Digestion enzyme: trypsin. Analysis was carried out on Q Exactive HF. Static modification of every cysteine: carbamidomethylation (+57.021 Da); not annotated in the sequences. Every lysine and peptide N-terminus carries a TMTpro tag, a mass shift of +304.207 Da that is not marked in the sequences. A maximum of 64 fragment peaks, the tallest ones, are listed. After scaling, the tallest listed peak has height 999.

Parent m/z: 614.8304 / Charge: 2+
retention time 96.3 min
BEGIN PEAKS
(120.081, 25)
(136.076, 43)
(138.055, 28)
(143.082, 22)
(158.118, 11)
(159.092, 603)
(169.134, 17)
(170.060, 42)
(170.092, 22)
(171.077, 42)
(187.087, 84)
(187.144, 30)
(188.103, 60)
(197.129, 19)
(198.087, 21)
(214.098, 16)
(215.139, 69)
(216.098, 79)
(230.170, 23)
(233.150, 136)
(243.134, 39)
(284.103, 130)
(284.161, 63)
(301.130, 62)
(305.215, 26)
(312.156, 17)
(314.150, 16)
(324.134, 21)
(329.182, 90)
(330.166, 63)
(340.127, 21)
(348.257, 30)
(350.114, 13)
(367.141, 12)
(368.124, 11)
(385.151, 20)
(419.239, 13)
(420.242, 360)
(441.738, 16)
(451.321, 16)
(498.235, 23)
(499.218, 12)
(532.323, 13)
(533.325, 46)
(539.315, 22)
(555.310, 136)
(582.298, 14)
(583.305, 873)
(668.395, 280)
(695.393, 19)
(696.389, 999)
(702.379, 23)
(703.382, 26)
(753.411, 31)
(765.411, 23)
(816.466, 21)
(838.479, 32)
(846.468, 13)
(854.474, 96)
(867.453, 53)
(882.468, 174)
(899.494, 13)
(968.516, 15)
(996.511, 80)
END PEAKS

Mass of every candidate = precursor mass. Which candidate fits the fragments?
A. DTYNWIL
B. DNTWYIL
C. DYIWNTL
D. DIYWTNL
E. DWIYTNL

(C)
Matches among the b and y ions: 1 for A, 1 for B, 6 for C, 4 for D and 2 for E.

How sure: 90%
Fragment assignments: imm(Y) (136.076) | imm(W) (159.092) | int NT-CO (188.103) | int NT-H2O (198.087) | y_2-H2O (215.139) | int NT (216.098) | y_2 (233.150) | int WN (301.130) | intact tag (305.215) | y_3-H2O (329.182) | y_3-NH3 (330.166) | b_1 (420.242) | a_2 (555.310) | b_2 (583.305) | a_3 (668.395) | b_3 (696.389) | a_4 (854.474) | b_4 (882.468) | a_5 (968.516) | b_5 (996.511)